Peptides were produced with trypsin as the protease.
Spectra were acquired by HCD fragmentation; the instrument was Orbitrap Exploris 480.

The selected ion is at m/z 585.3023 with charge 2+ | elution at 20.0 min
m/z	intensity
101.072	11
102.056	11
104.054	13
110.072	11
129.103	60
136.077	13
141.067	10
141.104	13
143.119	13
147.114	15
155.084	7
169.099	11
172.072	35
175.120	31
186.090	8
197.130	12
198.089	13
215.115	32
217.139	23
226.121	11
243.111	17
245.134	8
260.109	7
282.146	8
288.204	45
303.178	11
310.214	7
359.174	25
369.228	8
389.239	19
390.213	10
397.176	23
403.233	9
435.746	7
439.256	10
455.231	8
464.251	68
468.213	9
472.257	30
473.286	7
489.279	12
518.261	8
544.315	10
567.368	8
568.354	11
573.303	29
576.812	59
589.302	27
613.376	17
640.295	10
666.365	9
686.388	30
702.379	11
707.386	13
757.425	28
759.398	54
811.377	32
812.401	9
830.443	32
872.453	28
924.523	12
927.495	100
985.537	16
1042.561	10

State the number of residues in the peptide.
Length: 13 residues.

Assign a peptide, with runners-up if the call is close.
GGGAPAGLADDIR, probability 99%

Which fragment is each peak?
| m/z | ion |
|---|---|
| 175.120 | y1 |
| 288.204 | y2 |
| 403.233 | y3 |
| 518.261 | y4 |
| 589.302 | y5 |
| 702.379 | y6 |
| 759.398 | y7 |
| 830.443 | y8 |
| 927.495 | y9 |
| 464.251 | y9(2+) |
| 172.072 | b3 |
| 243.111 | b4 |
| 215.115 | a4 |
| 226.121 | int(GAP) |
Another precursor seems to contribute: QGLDALTPAER [z=2] - b2 186.090, y4 472.257, y5 573.303, y6 686.388, y7 757.425, y8 872.453, y9 985.537, y10 1042.561